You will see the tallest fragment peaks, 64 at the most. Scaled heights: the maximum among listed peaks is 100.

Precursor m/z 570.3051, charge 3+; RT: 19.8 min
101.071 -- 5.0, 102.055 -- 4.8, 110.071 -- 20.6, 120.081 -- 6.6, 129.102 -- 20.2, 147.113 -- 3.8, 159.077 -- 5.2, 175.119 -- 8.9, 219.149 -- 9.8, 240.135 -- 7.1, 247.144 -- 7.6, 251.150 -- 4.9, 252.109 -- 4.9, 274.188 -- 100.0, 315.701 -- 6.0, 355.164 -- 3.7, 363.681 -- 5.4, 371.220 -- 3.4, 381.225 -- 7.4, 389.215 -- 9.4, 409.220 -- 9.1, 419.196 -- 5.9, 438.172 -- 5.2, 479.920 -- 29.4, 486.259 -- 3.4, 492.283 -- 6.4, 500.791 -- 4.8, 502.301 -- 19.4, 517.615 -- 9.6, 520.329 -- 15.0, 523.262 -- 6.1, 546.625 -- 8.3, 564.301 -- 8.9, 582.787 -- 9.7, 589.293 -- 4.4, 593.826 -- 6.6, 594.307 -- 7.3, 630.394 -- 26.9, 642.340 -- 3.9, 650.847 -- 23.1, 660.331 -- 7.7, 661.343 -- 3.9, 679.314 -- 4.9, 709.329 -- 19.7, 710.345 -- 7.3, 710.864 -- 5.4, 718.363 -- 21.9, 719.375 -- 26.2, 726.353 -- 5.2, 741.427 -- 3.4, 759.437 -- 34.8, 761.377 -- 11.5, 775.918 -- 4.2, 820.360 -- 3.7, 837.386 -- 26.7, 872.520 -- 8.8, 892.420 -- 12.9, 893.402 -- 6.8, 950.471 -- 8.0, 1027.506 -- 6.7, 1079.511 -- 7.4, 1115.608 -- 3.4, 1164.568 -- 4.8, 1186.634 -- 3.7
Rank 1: ASLHNADQIEKLDVR
Estimated confidence: 99%
Lower-ranked matches: none in contention
Molecular formula: C72H121N23O25; Theoretical neutral mass: 1707.8904 Da; Mass error: +1.8 ppm; Bonds covered: 14 of 14; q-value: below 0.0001; Protein's organism: Cellulophaga lytica; Precursor neutral mass: 1707.893 Da
Labelled peaks:
imm Q: 101.071
imm E: 102.055
imm H: 110.071
b2: 159.077
y1: 175.119
LH internal: 251.150
HN internal: 252.109
y2: 274.188
y5²⁺: 315.701
b7²⁺: 355.164
y6-H2O²⁺: 371.220
a4: 381.225
y3: 389.215
b4: 409.220
b8²⁺: 419.196
HNAD internal: 438.172
y12³⁺: 479.920
EKLD internal: 486.259
y8-NH3²⁺: 492.283
y8²⁺: 500.791
y4: 502.301
y13³⁺: 517.615
b5: 523.262
y14³⁺: 546.625
parent-H2O³⁺: 564.301
y10²⁺: 593.826
y5: 630.394
y11-NH3²⁺: 642.340
y11²⁺: 650.847
b7: 709.329
y12-NH3²⁺: 710.864
b13²⁺: 718.363
y12²⁺: 719.375
y6-H2O: 741.427
y6: 759.437
y13²⁺: 775.918
b8-NH3: 820.360
b8: 837.386
y7: 872.520
b9: 950.471
b10: 1079.511
y9: 1115.608
y10: 1186.634
Probably co-isolated: VFMTASPETR/2 at m/z 569.78, with b2 247.144, y5 589.293, y6 660.331, y7 761.377, y8 892.420

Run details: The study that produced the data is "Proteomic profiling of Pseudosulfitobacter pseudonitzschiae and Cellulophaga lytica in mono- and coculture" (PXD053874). Organisms in this study: Cellulophaga lytica and Pseudosulfitobacter pseudonitzschiae. The sample: material: cells from agar colonies; medium: RMAR agar (1.2% agar). The peptides come from proteins digested with trypsin. Note that the data were acquired on Orbitrap Exploris 480 with HCD fragmentation.